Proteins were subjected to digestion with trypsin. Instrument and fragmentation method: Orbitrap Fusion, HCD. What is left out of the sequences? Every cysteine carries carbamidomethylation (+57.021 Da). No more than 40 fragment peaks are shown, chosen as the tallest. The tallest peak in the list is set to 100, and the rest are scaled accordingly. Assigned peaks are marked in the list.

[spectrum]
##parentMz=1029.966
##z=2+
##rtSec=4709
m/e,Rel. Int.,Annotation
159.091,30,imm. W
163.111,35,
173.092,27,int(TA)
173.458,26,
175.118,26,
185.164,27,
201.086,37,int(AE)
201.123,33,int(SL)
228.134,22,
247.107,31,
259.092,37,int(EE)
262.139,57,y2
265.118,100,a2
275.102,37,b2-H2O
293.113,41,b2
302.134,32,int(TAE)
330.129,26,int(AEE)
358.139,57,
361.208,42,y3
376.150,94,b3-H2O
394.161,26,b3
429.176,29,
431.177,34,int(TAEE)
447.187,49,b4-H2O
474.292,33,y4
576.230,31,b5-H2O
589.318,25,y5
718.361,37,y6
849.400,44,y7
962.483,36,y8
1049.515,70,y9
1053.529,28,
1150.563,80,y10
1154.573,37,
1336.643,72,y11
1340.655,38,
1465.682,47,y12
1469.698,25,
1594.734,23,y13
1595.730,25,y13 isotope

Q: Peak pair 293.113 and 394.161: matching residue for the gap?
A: They sit 101.048 apart, and that matches threonine (T) (residue mass 101.048).

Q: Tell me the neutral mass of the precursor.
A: The neutral mass is 2057.917 Da, from (m/z − 1.00728) × 2.

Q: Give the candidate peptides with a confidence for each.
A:
1. EYTAEEWTSLMEDIVDK [99%]

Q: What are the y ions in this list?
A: y2, y3, y4, y5, y6, y7, y8, y9, y10, y11, y12 and y13.